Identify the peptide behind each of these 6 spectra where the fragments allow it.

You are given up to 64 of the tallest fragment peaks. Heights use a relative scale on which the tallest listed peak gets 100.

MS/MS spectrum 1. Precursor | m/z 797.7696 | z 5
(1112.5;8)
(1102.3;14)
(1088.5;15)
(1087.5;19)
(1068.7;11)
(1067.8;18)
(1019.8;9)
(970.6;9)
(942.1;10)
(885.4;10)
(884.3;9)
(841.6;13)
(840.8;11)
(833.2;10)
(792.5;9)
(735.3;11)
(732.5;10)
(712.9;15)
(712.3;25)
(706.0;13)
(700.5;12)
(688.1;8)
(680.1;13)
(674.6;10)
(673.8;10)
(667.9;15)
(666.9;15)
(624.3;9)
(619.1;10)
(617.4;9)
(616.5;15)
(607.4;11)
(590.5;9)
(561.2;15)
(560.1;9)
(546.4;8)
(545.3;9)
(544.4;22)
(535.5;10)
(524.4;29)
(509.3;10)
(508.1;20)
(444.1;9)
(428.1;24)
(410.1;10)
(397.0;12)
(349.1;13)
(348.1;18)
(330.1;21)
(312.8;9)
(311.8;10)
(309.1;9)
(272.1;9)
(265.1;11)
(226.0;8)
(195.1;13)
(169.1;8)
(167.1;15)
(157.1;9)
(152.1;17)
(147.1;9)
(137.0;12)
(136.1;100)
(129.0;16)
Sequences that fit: not identified

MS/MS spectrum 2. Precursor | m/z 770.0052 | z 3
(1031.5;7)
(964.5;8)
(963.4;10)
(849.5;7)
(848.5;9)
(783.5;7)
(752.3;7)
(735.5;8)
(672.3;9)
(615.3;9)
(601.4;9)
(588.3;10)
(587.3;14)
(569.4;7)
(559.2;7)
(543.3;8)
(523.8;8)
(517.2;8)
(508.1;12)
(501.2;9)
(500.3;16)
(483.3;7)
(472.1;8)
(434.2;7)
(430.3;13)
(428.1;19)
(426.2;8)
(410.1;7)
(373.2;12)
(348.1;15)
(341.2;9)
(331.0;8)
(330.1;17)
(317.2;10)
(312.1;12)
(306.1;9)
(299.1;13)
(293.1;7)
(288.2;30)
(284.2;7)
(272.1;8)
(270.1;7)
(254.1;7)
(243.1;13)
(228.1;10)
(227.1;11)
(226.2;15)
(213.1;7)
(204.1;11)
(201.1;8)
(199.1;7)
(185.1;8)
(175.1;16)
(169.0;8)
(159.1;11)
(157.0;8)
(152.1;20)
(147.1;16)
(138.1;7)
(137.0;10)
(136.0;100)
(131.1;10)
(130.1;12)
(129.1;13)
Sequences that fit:
1. SASAISSDSISTS[+79.9663]ADNFSPDLR (prob. 0.35)
2. SASAISSDSIS[+79.9663]TSADNFSPDLR (prob. 0.25)
3. SASAISSDS[+79.9663]ISTSADNFSPDLR (prob. 0.15)
4. SASAISSDSIST[+79.9663]SADNFSPDLR (prob. 0.15)
Matched peaks (best match):
159.1 → b2
175.1 → y1
270.1 → y2-H2O
288.2 → y2
299.1 → b4-H2O
317.2 → b4
430.3 → b5
483.3 → y4-NH3
500.3 → y4
517.2 → b6
587.3 → y5
601.4 → y10(2+)
752.3 → y13(2+)
848.5 → y7
963.4 → y8

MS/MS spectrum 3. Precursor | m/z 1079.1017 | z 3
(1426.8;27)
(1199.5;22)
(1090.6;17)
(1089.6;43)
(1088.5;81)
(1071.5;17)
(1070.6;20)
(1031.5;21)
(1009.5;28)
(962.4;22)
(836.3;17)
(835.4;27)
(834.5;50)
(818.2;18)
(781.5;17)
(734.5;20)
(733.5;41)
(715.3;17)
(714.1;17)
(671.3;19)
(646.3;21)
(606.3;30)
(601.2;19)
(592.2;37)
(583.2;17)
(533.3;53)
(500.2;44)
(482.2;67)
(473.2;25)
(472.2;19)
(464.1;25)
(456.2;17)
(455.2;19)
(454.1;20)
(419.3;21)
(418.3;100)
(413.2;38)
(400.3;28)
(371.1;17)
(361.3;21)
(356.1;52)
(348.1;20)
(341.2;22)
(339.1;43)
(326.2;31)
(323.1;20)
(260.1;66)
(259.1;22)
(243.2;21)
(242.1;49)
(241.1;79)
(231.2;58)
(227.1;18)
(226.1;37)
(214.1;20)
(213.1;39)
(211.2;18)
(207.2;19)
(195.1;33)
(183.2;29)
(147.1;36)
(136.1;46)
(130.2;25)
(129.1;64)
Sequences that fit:
1. EEDGSFDYS[+79.9663]DEDNKPLQGS[+79.9663]QTSLDGTIK (prob. 0.70)
2. EEDGS[+79.9663]FDYSDEDNKPLQGS[+79.9663]QTSLDGTIK (prob. 0.20)
3. EEDGSFDY[+79.9663]SDEDNKPLQGS[+79.9663]QTSLDGTIK (prob. 0.05)
Matched peaks (best match):
129.1 → y1-H2O
136.1 → Imm-Y
147.1 → y1
231.2 → a2
241.1 → b2-H2O
259.1 → b2
260.1 → y2
356.1 → b3-H2O
361.3 → y3
400.3 → y4-H2O
418.3 → y4
419.3 → y4 13C
472.2 → b8(2+)
500.2 → b5-H2O
533.3 → y5
646.3 → y6
671.3 → y18(3+)
714.1 → y14-H3PO4(2+)
733.5 → y7
734.5 → y7 13C
834.5 → y8
835.4 → y8 13C
962.4 → y9
1031.5 → y10-H3PO4
1088.5 → y11-H3PO4 or b19-H3PO4(2+)
1426.8 → y14-H3PO4

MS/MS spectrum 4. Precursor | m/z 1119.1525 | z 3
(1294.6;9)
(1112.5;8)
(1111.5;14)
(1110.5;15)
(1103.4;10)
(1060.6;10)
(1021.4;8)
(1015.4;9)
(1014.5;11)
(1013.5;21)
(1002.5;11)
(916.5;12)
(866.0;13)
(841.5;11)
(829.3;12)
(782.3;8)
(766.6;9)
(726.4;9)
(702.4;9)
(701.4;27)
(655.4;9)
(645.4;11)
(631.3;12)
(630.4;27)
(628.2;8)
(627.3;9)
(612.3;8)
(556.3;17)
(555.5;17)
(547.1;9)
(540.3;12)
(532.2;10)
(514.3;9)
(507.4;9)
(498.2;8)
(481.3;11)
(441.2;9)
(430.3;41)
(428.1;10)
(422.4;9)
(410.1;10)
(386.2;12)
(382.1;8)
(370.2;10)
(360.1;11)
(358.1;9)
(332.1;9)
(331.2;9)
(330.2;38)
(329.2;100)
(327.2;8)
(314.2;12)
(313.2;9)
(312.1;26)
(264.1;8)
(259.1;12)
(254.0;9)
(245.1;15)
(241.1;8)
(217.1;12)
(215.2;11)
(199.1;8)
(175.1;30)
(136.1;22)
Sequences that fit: no confident match

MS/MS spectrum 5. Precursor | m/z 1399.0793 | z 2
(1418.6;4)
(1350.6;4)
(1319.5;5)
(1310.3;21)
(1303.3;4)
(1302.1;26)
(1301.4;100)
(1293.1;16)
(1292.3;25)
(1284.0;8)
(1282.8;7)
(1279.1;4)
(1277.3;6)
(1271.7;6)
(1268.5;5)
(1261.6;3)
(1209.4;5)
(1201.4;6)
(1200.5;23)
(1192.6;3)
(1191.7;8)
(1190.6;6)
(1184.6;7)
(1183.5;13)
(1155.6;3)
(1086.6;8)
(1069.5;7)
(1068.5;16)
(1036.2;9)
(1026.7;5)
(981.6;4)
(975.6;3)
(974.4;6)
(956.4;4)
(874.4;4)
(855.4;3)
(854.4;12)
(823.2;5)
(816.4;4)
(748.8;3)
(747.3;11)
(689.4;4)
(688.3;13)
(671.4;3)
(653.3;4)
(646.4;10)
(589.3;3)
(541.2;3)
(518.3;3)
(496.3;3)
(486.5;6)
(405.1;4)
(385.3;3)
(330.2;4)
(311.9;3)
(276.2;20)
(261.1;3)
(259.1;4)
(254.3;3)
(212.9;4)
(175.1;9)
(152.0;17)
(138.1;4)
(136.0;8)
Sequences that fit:
1. SDISERPS[+79.9663]VDDVESETGS[+79.9663]TGALETR (prob. 0.50)
2. SDISERPS[+79.9663]VDDVESET[+79.9663]GSTGALETR (prob. 0.20)
3. SDISERPS[+79.9663]VDDVES[+79.9663]ETGSTGALETR (prob. 0.15)
4. SDISERPS[+79.9663]VDDVESETGST[+79.9663]GALETR (prob. 0.05)
Matched peaks (best match):
175.1 → y1
259.1 → y2-NH3
276.2 → y2
385.3 → b4-H2O
405.1 → y3
518.3 → y4
589.3 → y5
646.4 → y6
671.4 → b6-NH3
688.3 → b6
689.4 → b6 13C
747.3 → y7
854.4 → b8-H3PO4
855.4 → b8-H3PO4 13C
974.4 → y10-H3PO4
975.6 → y10-H3PO4 13C
1068.5 → b10-H3PO4
1069.5 → b10-H3PO4 13C
1183.5 → b11-H3PO4 or y11-H2O
1190.6 → y12-H3PO4
1319.5 → y13-H3PO4
1418.6 → y14-H3PO4

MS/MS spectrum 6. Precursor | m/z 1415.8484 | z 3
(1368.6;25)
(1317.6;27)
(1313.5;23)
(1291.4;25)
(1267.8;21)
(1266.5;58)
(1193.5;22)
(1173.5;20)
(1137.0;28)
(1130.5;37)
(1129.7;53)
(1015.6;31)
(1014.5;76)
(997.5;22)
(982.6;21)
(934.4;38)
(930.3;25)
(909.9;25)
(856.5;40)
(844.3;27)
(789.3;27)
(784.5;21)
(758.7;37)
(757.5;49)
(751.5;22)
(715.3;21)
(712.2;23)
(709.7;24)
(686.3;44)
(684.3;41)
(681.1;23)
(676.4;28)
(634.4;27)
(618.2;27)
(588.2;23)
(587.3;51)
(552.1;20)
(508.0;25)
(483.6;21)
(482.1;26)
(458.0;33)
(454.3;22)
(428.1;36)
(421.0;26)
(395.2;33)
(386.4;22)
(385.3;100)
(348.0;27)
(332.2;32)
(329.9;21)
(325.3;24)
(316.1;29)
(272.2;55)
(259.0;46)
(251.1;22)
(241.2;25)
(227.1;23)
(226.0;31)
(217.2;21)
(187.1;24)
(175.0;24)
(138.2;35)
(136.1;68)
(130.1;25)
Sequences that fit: no reliable match

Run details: The sample was obtained from Mus musculus. The experiment used Orbitrap Fusion Lumos as its mass spectrometer. Expect fragment mass errors of up to 0.5 m/z.